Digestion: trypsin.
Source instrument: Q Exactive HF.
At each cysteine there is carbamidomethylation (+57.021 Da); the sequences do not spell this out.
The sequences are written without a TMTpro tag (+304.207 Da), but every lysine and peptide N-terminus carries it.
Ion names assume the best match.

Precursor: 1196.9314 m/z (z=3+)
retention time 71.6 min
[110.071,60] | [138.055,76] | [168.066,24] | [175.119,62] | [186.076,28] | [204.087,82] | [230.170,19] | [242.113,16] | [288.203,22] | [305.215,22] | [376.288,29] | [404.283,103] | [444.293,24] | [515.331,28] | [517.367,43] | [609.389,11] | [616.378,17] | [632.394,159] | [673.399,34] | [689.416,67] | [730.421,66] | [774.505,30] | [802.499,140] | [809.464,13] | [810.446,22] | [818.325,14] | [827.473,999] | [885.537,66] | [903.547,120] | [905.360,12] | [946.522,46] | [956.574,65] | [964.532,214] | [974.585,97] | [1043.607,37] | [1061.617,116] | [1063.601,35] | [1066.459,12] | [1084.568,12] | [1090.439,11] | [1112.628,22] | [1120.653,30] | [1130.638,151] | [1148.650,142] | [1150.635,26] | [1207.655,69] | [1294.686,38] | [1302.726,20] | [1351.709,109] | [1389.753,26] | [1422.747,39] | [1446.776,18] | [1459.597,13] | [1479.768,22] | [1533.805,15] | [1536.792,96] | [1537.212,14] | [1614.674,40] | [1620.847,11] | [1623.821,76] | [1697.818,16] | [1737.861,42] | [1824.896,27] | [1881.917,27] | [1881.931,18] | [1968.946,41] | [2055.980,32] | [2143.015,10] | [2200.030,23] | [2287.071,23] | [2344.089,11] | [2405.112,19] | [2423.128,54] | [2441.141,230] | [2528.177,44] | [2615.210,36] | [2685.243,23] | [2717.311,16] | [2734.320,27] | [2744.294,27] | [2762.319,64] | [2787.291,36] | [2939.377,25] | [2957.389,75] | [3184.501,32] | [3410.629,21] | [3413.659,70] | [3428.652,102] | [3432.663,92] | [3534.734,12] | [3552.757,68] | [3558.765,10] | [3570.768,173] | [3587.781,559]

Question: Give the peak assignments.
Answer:
mz,ion
175.119,y1
288.203,y2
444.293,y4
515.331,y5
616.378,y6
673.399,y7
730.421,y8
827.473,y9
964.532,y10
1063.601,y11
1150.635,y12
1207.655,y13
1294.686,y14
1351.709,y15
1422.747,y16
1479.768,y17
1536.792,y18
1623.821,y19
1737.861,y20
1824.896,y21
1881.917,y22
1968.946,y23
2055.980,y24
2143.015,y25
2200.030,y26
2287.071,y27
2344.089,y28
2441.141,y29
2528.177,y30
2615.210,y31
2787.291,y33
2957.389,y35
404.283,b1
517.367,b2
632.394,b3
689.416,b4
802.499,b5
903.547,b6
974.585,b7
1061.617,b8
1148.650,b9
1302.726,b11
1389.753,b12
1446.776,b13
1533.805,b14
1620.847,b15
2762.319,b29
809.464,y9-H2O
810.446,y9-NH3
946.522,y10-H2O
2423.128,y29-H2O
2939.377,y35-H2O
885.537,b6-H2O
956.574,b7-H2O
1043.607,b8-H2O
1130.638,b9-H2O
2744.294,b29-H2O
3184.501,b35-H2O
376.288,a1
774.505,a5
1120.653,a9
2734.320,a29
242.113,int. SPG
110.071,imm(H)
305.215,whole tag

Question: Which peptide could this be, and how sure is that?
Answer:
#1 VLDGLTASSPGSGSSSGSNSGGAGSGSVHPGGTAGVLR: 99%

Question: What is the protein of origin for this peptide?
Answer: Syntaxin binding protein 5L (Stxbp5l, D3ZU84), residues 9 to 46.

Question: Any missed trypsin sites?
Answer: It has none.

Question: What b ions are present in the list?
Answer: b1, b2, b3, b4, b5, b6, b7, b8, b9, b11, b12, b13, b14, b15 and b29.

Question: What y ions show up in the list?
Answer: y1, y2, y4, y5, y6, y7, y8, y9, y10, y11, y12, y13, y14, y15, y16, y17, y18, y19, y20, y21, y22, y23, y24, y25, y26, y27, y28, y29, y30, y31, y33 and y35.